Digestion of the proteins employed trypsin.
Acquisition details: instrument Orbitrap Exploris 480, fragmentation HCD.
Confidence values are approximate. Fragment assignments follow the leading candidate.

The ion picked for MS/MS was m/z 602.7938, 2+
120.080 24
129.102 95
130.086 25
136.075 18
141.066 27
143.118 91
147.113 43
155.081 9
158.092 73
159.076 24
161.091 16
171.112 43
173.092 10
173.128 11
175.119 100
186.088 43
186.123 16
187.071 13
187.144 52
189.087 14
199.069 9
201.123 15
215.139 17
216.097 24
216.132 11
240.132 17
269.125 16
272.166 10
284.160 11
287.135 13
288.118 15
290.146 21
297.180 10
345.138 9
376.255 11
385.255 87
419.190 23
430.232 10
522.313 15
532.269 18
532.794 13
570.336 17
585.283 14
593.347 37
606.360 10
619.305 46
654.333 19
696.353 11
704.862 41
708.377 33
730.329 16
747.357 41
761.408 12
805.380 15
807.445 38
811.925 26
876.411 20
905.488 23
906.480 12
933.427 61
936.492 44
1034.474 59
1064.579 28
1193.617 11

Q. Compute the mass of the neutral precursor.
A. 1203.573 Da [(m/z − 1.00728) × 2].

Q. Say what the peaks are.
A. 175.119 = y1; 290.146 = y2; 419.190 = y3; 532.269 = y4; 619.305 = y5; 747.357 = y6; 876.411 = y7; 933.427 = y8; 1034.474 = y9; 171.112 = b2; 272.166 = b3; 158.092 = y1-17; 730.329 = y6-17; 143.118 = a2; 288.118 = internal-TGE; 345.138 = internal-EQS

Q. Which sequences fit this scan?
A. GITGEQSLEDR
Conf.: 99%
Other contenders: none in contention
Looks chimeric with: NATLTNEKEVDAHPIR (3+), giving 186.088 = b2; 287.135 = b3; 385.255 = y3; 522.313 = y4; 708.377 = y6; 807.445 = y7; 936.492 = y8; 1064.579 = y9